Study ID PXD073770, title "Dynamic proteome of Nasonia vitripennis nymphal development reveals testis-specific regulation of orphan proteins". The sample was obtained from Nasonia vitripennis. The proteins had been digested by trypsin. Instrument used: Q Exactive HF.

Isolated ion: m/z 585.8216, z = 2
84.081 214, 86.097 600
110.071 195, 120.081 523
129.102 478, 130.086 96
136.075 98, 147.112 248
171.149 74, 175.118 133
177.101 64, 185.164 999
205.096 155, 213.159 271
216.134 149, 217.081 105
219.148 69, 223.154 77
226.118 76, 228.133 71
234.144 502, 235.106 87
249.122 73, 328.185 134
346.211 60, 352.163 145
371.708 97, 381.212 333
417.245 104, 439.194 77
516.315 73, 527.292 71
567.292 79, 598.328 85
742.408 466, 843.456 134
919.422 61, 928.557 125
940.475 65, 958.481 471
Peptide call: VIDTPEVAQAK
Confidence: likely
Could also be: VLDTPEVAQAK (long shot)
I/L variants: identical fragment masses.
What each peak is, taking the likeliest candidate: y1 at 147.112 | y3 at 346.211 | y4 at 417.245 | y5 at 516.315 | y7 at 742.408 | y7++ at 371.708 | y8 at 843.456 | y9 at 958.481 | b2 at 213.159 | b3 at 328.185 | y1-H2O at 129.102 | y1-NH3 at 130.086 | y9-H2O at 940.475 | a2 at 185.164 | int(DT) at 217.081 | Imm-K-NH3 at 84.081 | Imm-L/I at 86.097